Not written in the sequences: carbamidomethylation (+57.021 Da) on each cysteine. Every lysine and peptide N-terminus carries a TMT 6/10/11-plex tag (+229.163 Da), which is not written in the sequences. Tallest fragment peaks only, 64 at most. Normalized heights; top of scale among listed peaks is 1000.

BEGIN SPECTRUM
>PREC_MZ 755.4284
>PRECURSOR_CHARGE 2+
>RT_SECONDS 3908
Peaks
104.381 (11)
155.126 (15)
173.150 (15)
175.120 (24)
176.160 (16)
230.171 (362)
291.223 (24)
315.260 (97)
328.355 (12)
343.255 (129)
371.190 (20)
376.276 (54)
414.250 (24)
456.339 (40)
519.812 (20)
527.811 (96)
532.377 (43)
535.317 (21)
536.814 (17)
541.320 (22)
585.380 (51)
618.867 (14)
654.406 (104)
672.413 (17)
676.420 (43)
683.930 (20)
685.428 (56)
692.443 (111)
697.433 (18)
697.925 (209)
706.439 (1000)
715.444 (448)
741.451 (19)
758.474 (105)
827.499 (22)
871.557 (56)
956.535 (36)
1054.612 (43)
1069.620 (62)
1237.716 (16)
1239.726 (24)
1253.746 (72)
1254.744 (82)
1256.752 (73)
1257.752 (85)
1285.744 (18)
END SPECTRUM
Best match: IIES(+79.97)PERK
Probability: 99%
Other contenders: none close
Mods: phosphorylation on S4; Molecular formula: C58[13C]8H115N14[15N]2O21P; Calculated mass: 1508.8369 Da; Share of listed intensity explained: 56%; Cleavages seen: 6 of 7; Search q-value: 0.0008; Protein match: Disks large-associated protein 2 (Dlgap2, Q8BJ42); Position in protein: 980-987; Neutral mass: 1508.842 Da; Stretches of unproven order: P5-E6
Fragment matches: precursor-98^2+ at 706.439; intact tag at 230.171; b1 at 343.255; y4 at 758.474; b4-98 at 654.406; a1 at 315.260; y7-98 at 1069.620; y1 at 376.276; b3 at 585.380; y2 at 532.377; b2 at 456.339; y6-98 at 956.535; y5-98^2+ at 414.250; y5-98 at 827.499; y7-98^2+ at 535.317; y4-17 at 741.451

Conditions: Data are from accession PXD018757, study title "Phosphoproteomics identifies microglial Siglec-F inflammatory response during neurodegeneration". Species: Mus musculus. Recorded for this sample: method: TMT labelled, phosphopeptide enrichment, LC-MS/MS. Digestion enzyme: trypsin. Frag. method: HCD.